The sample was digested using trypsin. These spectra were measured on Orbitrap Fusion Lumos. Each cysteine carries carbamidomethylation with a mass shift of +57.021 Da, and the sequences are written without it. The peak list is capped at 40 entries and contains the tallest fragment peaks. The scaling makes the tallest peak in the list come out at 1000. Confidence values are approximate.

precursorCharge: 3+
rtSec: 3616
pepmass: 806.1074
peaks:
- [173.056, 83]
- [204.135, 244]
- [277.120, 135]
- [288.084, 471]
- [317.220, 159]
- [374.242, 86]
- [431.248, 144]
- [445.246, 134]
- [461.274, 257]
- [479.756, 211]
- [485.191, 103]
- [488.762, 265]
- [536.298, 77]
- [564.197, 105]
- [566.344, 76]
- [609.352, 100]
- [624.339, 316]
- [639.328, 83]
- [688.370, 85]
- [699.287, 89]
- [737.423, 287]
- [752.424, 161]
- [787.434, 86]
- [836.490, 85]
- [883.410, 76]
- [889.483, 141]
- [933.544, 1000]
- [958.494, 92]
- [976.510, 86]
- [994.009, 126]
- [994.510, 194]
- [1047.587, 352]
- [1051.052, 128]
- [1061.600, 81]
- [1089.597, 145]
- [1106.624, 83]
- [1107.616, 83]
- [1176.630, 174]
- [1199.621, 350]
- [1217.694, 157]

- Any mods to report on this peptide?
  The answer is no.

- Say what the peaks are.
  {"204.135": "y2", "317.220": "y3", "445.246": "b7^2", "479.756": "b8-18^2", "485.191": "int(PEEE)", "488.762": "b8^2", "536.298": "b9-18^2", "566.344": "b5", "609.352": "b10^2", "699.287": "int(PEEEVD)", "752.424": "b6", "889.483": "b7", "958.494": "b16^2", "976.510": "b8", "994.009": "b17^2", "994.510": "b17^2 isotope", "1061.600": "a9", "1089.597": "b9", "1199.621": "y11", "1217.694": "b10"}

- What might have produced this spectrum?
  RPIAQWHSLKPEEEVDALLGK, confident

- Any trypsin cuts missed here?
  No site was missed.

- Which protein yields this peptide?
  Synaptotagmin (SYT2, A0A6J2EP17), residues 397 to 417.